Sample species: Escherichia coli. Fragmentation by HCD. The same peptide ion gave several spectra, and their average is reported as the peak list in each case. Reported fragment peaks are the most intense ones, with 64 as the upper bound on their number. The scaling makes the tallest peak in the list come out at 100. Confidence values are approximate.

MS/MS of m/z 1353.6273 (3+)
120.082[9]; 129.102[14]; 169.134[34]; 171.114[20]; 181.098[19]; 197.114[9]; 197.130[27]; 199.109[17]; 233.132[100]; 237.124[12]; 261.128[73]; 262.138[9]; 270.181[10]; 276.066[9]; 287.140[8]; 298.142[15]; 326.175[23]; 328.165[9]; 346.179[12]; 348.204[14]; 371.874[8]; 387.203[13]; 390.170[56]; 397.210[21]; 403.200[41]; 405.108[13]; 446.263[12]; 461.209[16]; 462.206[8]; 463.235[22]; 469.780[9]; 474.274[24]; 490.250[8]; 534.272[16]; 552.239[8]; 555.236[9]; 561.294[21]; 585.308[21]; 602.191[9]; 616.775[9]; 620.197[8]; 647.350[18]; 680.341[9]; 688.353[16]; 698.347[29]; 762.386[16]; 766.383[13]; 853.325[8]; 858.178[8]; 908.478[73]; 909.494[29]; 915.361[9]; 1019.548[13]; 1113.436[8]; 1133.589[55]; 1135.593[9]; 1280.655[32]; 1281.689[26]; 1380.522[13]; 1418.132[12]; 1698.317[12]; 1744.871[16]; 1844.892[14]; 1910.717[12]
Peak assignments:
233.132: a2
908.478: y8
261.128: b2
390.170: b3
1133.589: y10
403.200: internal-PTFG
1280.655: y11
909.494: y8 isotope
698.347: y6
197.130: b2-CH4SO
326.175: b3-CH4SO
463.235: internal-PLHD
561.294: y5
397.210: y7-H2O 2+
171.114: internal-IG
181.098: internal-PT-H2O
647.350: internal-PLHDAL
199.109: internal-PT
534.272: internal-PLHDA
461.209: b4
688.353: internal-PQPLHD
348.204: internal-PLH
1844.892: y16
129.102: y1-H2O
405.108: internal-C[+57.0215]DE
346.179: internal-PTF
446.263: y4
270.181: internal-IGV
328.165: internal-PTF-H2O
276.066: internal-C[+57.0215]D
120.082: immonium F
262.138: y2
680.341: y6-H2O
462.206: b4 isotope
Putative peptide: M[+15.9949]IEAC[+57.0215]DEN[+0.9840]TIGVVPTFGVTYTGNYEFPQPLHDALDK
ID confidence: more likely than not, 70%
Other candidates: M[+15.9949]IEAC[+57.0215]DENTIGVVPTFGVTYTGN[+0.9840]YEFPQPLHDALDK (less likely, 15%)
These differ only in where the modification sits.